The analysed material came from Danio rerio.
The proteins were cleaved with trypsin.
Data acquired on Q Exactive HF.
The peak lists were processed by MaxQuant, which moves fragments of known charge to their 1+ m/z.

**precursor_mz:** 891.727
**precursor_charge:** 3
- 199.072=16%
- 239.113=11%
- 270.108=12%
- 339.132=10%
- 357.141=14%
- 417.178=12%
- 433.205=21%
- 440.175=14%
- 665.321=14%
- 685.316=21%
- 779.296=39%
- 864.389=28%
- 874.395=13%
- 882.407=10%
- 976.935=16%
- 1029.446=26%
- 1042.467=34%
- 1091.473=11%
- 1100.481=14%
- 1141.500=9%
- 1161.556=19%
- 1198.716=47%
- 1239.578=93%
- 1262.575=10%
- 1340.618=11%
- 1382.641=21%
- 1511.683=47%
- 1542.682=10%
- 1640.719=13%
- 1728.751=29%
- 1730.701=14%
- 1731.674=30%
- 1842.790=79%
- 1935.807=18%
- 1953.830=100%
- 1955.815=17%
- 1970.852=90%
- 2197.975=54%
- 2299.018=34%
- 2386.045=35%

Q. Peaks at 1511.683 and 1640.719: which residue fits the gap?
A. It works out to 129.036, which fits glutamate (E) (residue mass 129.043).

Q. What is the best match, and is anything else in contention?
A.
- ESASTNIQDSEGNTPLHLAC[Carbamidomethyl]DEER | confident, 99%

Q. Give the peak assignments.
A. 199.072 is b2-H2O, 270.108 is b3-H2O, 357.141 is b4-H2O, 433.205 is y3, 685.316 is b7-H2O, 779.296 is y6, 864.389 is y15++, 882.407 is b17-H2O++, 976.935 is y17-H2O++, 1029.446 is y8, 1042.467 is y18++, 1141.500 is y20-NH3++, 1239.578 is y10, 1340.618 is y11, 1511.683 is y13, 1640.719 is y14, 1842.790 is y16, 1953.830 is y17-NH3, 1970.852 is y17, 2197.975 is y19, 2299.018 is y20, 2386.045 is y21